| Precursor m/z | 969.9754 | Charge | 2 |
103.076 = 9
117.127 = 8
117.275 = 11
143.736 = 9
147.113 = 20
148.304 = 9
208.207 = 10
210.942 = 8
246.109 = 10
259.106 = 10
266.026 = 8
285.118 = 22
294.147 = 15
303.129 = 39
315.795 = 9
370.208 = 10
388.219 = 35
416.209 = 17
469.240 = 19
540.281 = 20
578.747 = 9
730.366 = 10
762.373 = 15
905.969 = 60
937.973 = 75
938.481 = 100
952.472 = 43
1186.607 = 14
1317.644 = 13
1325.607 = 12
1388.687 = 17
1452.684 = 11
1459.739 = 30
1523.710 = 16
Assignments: 147.113 y(1) +K, 294.147 y(2) +M[Oxidation], 1452.684 y(12), 1523.710 y(13) +A, 762.373 y(13)(2+), 246.109 b(3) +SGT, 303.129 b(4) +G, 416.209 b(5) +I, 1459.739 y(13)-CH4SO, 730.366 y(13)-CH4SO(2+), 285.118 b(4)-H2O, 469.240 b(6)-H2O, 540.281 b(7)-H2O, 388.219 a(5), 937.973 precursor-CH4SO(2+), 938.481 precursor-CH4SO(2+) 13C
Top candidate: SGTGIAAM[Oxidation]SVMRPEQIM[Oxidation]K
Est. probability: 55%
Next best: SGTGIAAMSVM[Oxidation]RPEQIM[Oxidation]K (confidence 30%)
The site of the modification is ambiguous.
Protein match: V-type proton ATPase 16 kDa proteolipid subunit c (ATP6V0C, P27449)
Location: 37-54
Taxon: Homo sapiens

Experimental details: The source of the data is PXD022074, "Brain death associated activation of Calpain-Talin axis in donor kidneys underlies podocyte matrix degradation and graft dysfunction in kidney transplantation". Sampled organism(s): Homo sapiens. Sample details: run type: fraction series; material: kidney cortex biopsy, pooled; fraction: gel slice 23. Proteolysis was carried out with trypsin. The instrument in this experiment was Q Exactive HF.